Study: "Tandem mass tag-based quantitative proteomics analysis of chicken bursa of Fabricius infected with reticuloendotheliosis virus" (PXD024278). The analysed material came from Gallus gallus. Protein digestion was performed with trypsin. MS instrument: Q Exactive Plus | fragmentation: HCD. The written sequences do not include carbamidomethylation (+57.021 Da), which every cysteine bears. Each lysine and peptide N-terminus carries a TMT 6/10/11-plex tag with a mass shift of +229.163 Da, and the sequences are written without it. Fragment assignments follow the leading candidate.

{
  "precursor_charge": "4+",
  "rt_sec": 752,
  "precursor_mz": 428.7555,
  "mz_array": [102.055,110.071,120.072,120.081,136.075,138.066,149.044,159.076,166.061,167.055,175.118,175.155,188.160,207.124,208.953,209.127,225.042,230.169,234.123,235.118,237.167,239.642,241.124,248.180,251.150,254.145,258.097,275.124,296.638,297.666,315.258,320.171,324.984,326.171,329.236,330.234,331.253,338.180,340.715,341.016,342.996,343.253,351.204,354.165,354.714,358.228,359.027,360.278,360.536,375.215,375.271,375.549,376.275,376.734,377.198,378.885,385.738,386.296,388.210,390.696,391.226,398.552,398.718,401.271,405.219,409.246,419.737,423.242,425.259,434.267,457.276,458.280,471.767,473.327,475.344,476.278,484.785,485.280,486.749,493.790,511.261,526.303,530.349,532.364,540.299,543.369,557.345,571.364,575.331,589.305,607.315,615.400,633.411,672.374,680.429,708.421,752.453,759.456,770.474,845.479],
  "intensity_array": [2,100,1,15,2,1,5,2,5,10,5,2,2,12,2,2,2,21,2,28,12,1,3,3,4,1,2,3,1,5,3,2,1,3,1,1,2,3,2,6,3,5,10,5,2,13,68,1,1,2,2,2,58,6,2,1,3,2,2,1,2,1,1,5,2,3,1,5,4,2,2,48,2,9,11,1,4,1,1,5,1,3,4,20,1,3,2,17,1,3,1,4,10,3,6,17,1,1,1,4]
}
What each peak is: 376.28: y1 | 475.34: y2 | 532.36: y3 | 633.41: y4 | 770.47: y5 | 385.74: y5^2 | 434.27: y6^2 | 343.25: b1 | 458.28: b2 | 571.36: b3 | 708.42: b4 | 354.71: b4^2 | 845.48: b5 | 423.24: b5^2 | 471.77: b6^2 | 540.30: b7^2 | 360.54: b7^3 | 615.40: y4-H2O | 752.45: y5-H2O | 376.73: y5-H2O^2 | 425.26: y6-H2O^2 | 493.79: y7-H2O^2 | 315.26: a1 | 543.37: a3 | 680.43: a4 | 159.08: internal TG | 207.12: internal HP-CO | 235.12: internal HP | 251.15: internal LH | 275.12: internal HH | 388.21: internal LHH | 110.07: imm(H) | 230.17: tag ion
Sequence: LDLHHPHTGVK
How sure: almost certain, 99%
Calculated mass: 1710.9935 Da
Mass error: -0.4 ppm
Intensity explained: 60%
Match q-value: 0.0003
Protein match: Zinc finger CCCH-type containing 8 (ZC3H8, A0A8V0Z4M0)
Position in protein: 870-880
Species: Gallus gallus